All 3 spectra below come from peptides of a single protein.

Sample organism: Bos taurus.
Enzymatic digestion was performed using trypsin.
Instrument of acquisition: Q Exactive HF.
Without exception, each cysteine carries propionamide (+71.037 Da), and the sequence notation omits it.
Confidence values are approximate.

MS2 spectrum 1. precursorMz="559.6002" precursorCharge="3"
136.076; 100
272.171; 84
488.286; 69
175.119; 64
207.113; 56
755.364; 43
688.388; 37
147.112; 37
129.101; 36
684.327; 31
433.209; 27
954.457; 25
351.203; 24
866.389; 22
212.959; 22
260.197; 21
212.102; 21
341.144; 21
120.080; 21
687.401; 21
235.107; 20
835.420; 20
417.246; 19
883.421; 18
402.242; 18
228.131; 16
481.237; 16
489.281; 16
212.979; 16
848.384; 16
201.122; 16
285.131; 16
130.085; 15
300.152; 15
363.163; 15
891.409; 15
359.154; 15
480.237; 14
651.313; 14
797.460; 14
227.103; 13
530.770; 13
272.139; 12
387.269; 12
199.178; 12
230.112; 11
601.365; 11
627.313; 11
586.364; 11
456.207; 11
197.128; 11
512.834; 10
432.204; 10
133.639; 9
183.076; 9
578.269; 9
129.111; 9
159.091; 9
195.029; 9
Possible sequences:
* AGTEPEGAEM[+15.9949]SLALER, near certain
Peak identities: 129.11 immonium R, 175.12 y1, 212.10 b3-H2O, 230.11 b3, 341.14 b4-H2O, 359.15 b4, 417.25 y3, 456.21 b5, 488.29 y4, 601.37 y5, 651.31 y12-NH3++, 688.39 y6, 835.42 y7

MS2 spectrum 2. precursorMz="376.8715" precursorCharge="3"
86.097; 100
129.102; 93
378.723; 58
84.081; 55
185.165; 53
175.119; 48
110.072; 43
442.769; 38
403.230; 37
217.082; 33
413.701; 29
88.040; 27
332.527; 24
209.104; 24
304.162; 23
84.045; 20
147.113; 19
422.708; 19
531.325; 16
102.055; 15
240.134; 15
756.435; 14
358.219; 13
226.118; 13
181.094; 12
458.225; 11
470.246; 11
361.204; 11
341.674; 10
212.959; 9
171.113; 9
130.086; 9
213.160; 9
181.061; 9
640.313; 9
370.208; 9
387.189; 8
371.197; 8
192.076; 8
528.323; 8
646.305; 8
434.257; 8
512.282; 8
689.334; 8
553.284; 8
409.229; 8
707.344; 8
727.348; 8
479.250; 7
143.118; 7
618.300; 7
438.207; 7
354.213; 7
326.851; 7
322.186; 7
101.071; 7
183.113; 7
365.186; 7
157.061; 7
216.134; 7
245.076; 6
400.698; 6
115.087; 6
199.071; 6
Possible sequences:
* DEKPQKVER, near certain
Peak identities: 84.05 immonium E-H2O, 84.08 immonium K-NH3, 88.04 a1, 101.07 immonium Q, 102.06 immonium E, 175.12 y1, 217.08 a2, 245.08 b2, 304.16 y2, 354.21 internal KPQ, 370.21 y6-NH3++, 371.20 parent-NH3+++, 378.72 y6++, 403.23 y3, 434.26 y7-NH3++, 442.77 y7++, 531.33 y4, 756.44 y6

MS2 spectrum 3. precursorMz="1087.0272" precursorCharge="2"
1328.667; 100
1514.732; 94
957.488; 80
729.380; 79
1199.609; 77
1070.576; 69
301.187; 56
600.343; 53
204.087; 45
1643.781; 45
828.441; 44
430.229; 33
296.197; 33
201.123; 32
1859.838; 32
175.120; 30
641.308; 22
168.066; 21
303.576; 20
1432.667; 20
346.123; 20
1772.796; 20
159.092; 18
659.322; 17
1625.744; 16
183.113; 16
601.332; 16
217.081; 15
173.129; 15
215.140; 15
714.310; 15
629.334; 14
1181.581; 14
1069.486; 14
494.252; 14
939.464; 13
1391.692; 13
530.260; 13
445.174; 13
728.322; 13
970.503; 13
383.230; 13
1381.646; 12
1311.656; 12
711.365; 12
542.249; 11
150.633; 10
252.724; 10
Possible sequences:
* VTLSEEWEELEVEGLEGPK, near certain
Peak identities: 159.09 immonium W, 173.13 a2, 183.11 b2-H2O, 201.12 b2, 215.14 internal TL, 217.08 internal SE, 296.20 b3-H2O, 301.19 y3, 346.12 internal SEE, 383.23 b4-H2O, 430.23 y4, 445.17 internal EEW, 600.34 y6, 641.31 b6-H2O, 659.32 b6, 711.37 y7-H2O, 729.38 y7, 828.44 y8, 939.46 y9-H2O, 957.49 y9, 1070.58 y10, 1181.58 y11-H2O, 1199.61 y11, 1311.66 y12-NH3, 1328.67 y12, 1514.73 y13, 1625.74 y14-H2O, 1643.78 y14, 1772.80 y15, 1859.84 y16

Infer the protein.
Paralemmin 3 (PALM3, A0A3Q1LZW1).

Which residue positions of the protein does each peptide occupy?
VTLSEEWEELEVEGLEGPK (362-380), AGTEPEGAEMSLALER (425-440), DEKPQKVER (581-589).

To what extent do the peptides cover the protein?
6% coverage, from 44 of 762 residues.